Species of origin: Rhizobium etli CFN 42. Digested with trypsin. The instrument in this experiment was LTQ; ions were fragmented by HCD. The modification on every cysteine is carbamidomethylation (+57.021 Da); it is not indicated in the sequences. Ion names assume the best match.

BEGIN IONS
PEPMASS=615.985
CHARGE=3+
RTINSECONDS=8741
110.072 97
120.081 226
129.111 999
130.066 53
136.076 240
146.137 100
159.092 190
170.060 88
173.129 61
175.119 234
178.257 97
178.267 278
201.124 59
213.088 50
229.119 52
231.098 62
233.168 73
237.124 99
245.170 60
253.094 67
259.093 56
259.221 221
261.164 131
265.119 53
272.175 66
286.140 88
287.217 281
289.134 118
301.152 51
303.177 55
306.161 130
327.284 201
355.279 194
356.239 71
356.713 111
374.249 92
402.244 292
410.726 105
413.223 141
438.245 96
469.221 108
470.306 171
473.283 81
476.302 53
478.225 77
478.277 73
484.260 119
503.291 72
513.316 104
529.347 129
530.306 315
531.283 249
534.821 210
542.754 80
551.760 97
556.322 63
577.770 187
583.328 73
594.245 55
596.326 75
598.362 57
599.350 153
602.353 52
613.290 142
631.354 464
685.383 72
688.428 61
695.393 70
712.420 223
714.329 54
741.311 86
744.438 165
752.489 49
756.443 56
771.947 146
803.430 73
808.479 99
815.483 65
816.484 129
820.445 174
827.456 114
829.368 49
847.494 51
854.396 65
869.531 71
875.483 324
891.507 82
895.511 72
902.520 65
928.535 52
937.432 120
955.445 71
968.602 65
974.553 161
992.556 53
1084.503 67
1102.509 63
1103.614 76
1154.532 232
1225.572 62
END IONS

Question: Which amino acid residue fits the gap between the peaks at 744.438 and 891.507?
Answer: A gap of 147.069 fits phenylalanine (F), residue mass 147.068.

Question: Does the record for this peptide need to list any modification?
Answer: No reportable modification.

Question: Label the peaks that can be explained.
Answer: 175.12 (y1), 402.24 (y4), 473.28 (y5), 530.31 (y6), 631.35 (y7), 744.44 (y8), 891.51 (y9), 992.56 (y10), 594.25 (b5), 741.31 (b6), 854.40 (b7), 955.45 (b8), 478.23 (b8++), 1102.51 (b9), 551.76 (b9++), 974.55 (y10-H2O), 937.43 (b8-H2O), 469.22 (b8-H2O++), 1084.50 (b9-H2O), 542.75 (b9-H2O++), 301.15 (int. TGAA), 110.07 (H immonium), 120.08 (F immonium)

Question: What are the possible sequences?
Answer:
- GDHHFFITFLTGAAGVR, probability 0.99

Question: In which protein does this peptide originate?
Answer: Hypothetical conserved protein (RHE_CH02800, Q2K6G7), residues 35 to 51.